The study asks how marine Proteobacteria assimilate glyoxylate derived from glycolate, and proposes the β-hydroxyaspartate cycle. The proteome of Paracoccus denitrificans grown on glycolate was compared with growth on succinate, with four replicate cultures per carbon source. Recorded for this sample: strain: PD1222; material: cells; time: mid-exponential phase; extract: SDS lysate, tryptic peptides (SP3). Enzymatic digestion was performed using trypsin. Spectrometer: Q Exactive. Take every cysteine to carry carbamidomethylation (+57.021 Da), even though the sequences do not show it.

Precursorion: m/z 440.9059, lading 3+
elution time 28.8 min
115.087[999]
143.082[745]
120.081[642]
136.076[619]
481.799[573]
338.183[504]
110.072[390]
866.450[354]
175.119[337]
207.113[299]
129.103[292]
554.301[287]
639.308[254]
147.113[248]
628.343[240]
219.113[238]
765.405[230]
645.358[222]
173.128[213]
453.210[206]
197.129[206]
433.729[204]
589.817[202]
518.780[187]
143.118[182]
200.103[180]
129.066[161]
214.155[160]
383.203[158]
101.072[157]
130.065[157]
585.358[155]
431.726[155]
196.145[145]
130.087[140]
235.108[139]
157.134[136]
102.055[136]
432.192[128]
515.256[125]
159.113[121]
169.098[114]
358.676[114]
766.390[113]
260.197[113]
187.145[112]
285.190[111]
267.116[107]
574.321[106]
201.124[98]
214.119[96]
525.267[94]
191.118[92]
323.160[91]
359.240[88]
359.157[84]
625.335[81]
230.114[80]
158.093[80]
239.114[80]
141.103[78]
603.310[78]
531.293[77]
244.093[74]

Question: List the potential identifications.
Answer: {"AAAAGITHLRPAGD": "secure, 99%"}

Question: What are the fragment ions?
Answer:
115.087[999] a_2
143.082[745] b_2
120.081[642] unassigned
136.076[619] unassigned
481.799[573] unassigned
338.183[504] b_8-H2O(2+)
110.072[390] immonium H
866.450[354] y_8
175.119[337] unassigned
207.113[299] unassigned
129.103[292] unassigned
554.301[287] y_11(2+)
639.308[254] unassigned
147.113[248] unassigned
628.343[240] y_6
219.113[238] unassigned
765.405[230] y_7
645.358[222] unassigned
173.128[213] unassigned
453.210[206] unassigned
197.129[206] unassigned
433.729[204] y_8(2+)
589.817[202] y_12(2+)
518.780[187] y_10(2+)
143.118[182] unassigned
200.103[180] AAG internal
129.066[161] unassigned
214.155[160] unassigned
383.203[158] y_7(2+)
101.072[157] unassigned
130.065[157] unassigned
585.358[155] unassigned
431.726[155] unassigned
196.145[145] unassigned
130.087[140] unassigned
235.108[139] unassigned
157.134[136] unassigned
102.055[136] unassigned
432.192[128] unassigned
515.256[125] y_5
159.113[121] unassigned
169.098[114] unassigned
358.676[114] unassigned
766.390[113] unassigned
260.197[113] unassigned
187.145[112] unassigned
285.190[111] unassigned
267.116[107] unassigned
574.321[106] unassigned
201.124[98] unassigned
214.119[96] b_3
525.267[94] unassigned
191.118[92] unassigned
323.160[91] unassigned
359.240[88] unassigned
359.157[84] y_4
625.335[81] y_13(2+)
230.114[80] unassigned
158.093[80] unassigned
239.114[80] unassigned
141.103[78] unassigned
603.310[78] unassigned
531.293[77] unassigned
244.093[74] y_3-H2O

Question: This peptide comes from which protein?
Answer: Penicillin amidase (Pden_4002, A1B974), residues 805 to 818.

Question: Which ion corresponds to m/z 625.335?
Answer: Ion y_13(2+) is the peak at m/z 625.335: the last 13 residues (AAAGITHLRPAGD), charge 2+.